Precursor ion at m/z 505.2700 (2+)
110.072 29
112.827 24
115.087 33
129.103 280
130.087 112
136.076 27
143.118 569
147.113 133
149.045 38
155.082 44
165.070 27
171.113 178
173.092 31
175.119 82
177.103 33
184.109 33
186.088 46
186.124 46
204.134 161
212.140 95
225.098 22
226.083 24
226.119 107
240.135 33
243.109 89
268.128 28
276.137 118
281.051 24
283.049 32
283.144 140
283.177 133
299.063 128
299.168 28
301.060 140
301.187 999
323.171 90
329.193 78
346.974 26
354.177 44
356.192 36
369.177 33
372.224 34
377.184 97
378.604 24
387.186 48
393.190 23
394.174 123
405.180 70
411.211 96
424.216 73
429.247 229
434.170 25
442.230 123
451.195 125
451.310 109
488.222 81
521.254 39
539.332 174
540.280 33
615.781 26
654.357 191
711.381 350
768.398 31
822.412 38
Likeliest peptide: GLQGPQGAPGK
Confidence: fairly confident
Molecular formula: C43H72N14O14
Calculated mass: 1008.5352 Da
Precursor error: -9.7 ppm
Source protein: Macrophage receptor MARCO (MARCO, Q9UEW3)
Location: 205-215
Precursor neutral mass: 1008.525 Da
Order not shown by the fragments: G1-L2, P5-Q6
Assignments:
110.072 29 ?
112.827 24 ?
115.087 33 ?
129.103 280 y1-H2O+
130.087 112 y1-NH3+
136.076 27 ?
143.118 569 a2+
147.113 133 y1+
149.045 38 ?
155.082 44 internal GP
165.070 27 ?
171.113 178 b2+
173.092 31 ?
175.119 82 ?
177.103 33 ?
184.109 33 ?
186.088 46 internal QG
186.124 46 y2-H2O+
204.134 161 y2+
212.140 95 ?
225.098 22 ?
226.083 24 ?
226.119 107 internal PQ
240.135 33 ?
243.109 89 ?
268.128 28 ?
276.137 118 ?
281.051 24 ?
283.049 32 ?
283.144 140 ?
283.177 133 y3-H2O+
299.063 128 ?
299.168 28 b3+
301.060 140 ?
301.187 999 y3+
323.171 90 ?
329.193 78 ?
346.974 26 ?
354.177 44 internal PQGA
356.192 36 b4+
369.177 33 ?
372.224 34 y4+
377.184 97 ?
378.604 24 ?
387.186 48 ?
393.190 23 ?
394.174 123 ?
405.180 70 ?
411.211 96 ?
424.216 73 ?
429.247 229 y5+
434.170 25 ?
442.230 123 ?
451.195 125 ?
451.310 109 ?
488.222 81 ?
521.254 39 ?
539.332 174 ?
540.280 33 y6-NH3+
615.781 26 ?
654.357 191 y7+
711.381 350 y8+
768.398 31 ?
822.412 38 y9-NH3+

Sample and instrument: The sample analysed here came from Homo sapiens. Tandem mass spectra were obtained by HCD.